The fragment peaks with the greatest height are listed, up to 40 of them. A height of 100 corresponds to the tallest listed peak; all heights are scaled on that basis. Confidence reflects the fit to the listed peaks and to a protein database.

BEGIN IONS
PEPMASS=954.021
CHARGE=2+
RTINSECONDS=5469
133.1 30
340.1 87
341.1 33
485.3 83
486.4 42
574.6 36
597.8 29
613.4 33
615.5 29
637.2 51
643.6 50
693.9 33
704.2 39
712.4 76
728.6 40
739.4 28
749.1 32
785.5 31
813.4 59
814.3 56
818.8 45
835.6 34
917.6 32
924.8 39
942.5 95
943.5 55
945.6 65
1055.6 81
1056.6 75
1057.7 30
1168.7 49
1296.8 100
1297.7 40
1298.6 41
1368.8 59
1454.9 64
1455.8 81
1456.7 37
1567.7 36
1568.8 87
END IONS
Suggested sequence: NPQLSAQLLETVQPAAAR [firm, 99%]
Mods: none
Elemental formula: C82H139N25O27
Monoisotopic mass: 1906.0272 Da
Share of listed intensity explained: 43%
Protein: Testis-expressed protein 10 homolog (tex10, Q803M3)
Residues: 575-592
Species: Danio rerio
Order not shown by the fragments: N1-Q3, S5-A6, P14-R18
Peak annotations: 485.3 y5, 613.4 y6, 712.4 y7, 813.4 y8, 942.5 y9, 1055.6 y10, 1168.7 y11, 1296.8 y12, 1454.9 y14, 1567.7 y15, 340.1 b3, 739.4 b7, 943.5 y9 iso1, 1297.7 y12 iso1

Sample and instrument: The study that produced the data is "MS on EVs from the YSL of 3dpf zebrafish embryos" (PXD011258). Material from Danio rerio was analysed. Experimental condition: material: extracellular vesicles. The proteins had been digested by trypsin. The mass spectrometer used was LTQ Orbitrap, with HCD as the fragmentation method. Fragment tolerance: 0.5 m/z.